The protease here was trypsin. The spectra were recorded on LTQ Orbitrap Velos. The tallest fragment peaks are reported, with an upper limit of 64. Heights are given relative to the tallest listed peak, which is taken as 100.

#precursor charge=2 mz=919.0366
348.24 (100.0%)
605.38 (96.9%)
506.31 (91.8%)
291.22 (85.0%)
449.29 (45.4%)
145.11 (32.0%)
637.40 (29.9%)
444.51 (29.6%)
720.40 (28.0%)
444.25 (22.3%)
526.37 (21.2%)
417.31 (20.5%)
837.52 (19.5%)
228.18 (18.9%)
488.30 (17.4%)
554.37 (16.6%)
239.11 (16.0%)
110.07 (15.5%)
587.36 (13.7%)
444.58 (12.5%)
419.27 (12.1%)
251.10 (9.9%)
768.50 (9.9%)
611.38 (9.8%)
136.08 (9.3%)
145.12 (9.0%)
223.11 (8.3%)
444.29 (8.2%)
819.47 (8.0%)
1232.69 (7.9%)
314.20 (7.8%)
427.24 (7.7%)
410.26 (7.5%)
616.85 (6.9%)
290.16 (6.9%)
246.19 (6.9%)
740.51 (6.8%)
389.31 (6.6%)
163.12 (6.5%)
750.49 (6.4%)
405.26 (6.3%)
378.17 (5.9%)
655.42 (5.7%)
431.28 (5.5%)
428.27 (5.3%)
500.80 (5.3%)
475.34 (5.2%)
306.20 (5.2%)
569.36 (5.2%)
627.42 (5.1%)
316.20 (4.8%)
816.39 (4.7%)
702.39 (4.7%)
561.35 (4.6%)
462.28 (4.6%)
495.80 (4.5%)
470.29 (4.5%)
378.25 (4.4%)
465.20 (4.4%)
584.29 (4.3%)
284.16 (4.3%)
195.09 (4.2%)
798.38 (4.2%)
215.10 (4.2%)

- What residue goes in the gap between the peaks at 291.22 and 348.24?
  The match is glycine (G): gap 57.02, residue mass 57.02.

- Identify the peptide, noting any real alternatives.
  (+144.10)-K(+144.10)HTLSYVDVGTGK(+144.10)
How sure: near certain

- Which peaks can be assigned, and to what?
  348.24 [y(2)+] | 605.38 [y(5)+] | 506.31 [y(4)+] | 291.22 [y(1)+] | 449.29 [y(3)+] | 145.11 [tag ion] | 637.40 [b(3)-H2O+] | 720.40 [y(6)+] | 526.37 [a(2)+] | 417.31 [b(1)+] | 837.52 [b(5)-H2O+] | 488.30 [y(4)-H2O+] | 554.37 [b(2)+] | 239.11 [HT internal] | 110.07 [imm. H] | 587.36 [y(5)-H2O+] | 251.10 [SY internal] | 768.50 [b(4)+] | 136.08 [imm. Y] | 223.11 [SY-CO internal] | 819.47 [y(7)+] | 1232.69 [b(8)+] | 616.85 [b(8)++] | 740.51 [a(4)+] | 389.31 [a(1)+] | 750.49 [b(4)-H2O+] | 378.17 [YVD internal] | 655.42 [b(3)+] | 431.28 [y(3)-H2O+] | 500.80 [b(6)-H2O++] | 627.42 [a(3)+] | 702.39 [y(6)-H2O+] | 465.20 [SYVD internal] | 215.10 [VD internal]

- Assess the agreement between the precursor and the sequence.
  From the calculated m/z, 919.0308, an error of +6.3 ppm follows.

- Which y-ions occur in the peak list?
  y1, y2, y3, y4, y5, y6 and y7.